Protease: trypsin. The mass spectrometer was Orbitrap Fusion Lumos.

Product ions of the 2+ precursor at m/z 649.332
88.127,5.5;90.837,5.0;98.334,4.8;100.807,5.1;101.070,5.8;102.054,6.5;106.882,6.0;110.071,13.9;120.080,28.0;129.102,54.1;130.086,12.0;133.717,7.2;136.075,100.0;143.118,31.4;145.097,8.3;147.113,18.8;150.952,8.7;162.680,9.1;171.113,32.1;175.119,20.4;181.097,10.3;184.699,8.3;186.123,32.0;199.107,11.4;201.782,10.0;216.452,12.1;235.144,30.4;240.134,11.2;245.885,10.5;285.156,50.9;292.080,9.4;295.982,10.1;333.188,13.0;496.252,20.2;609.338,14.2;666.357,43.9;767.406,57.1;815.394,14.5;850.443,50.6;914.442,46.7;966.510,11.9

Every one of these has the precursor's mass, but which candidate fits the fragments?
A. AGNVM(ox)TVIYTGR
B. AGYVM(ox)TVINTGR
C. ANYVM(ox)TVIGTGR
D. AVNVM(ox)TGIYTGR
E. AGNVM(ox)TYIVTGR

Which one? D, AVNVM(ox)TGIYTGR. How many b and y ions does each candidate match? 4 for A, 2 for B, 3 for C, 9 for D and 2 for E.

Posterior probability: 99%
Labelled peaks: 175.119 y1 | 333.188 y3 | 496.252 y4 | 609.338 y5 | 666.357 y6 | 767.406 y7 | 914.442 y8 | 171.113 b2 | 285.156 b3 | 850.443 y8-CH4SO | 143.118 a2 | 136.075 imm(Y)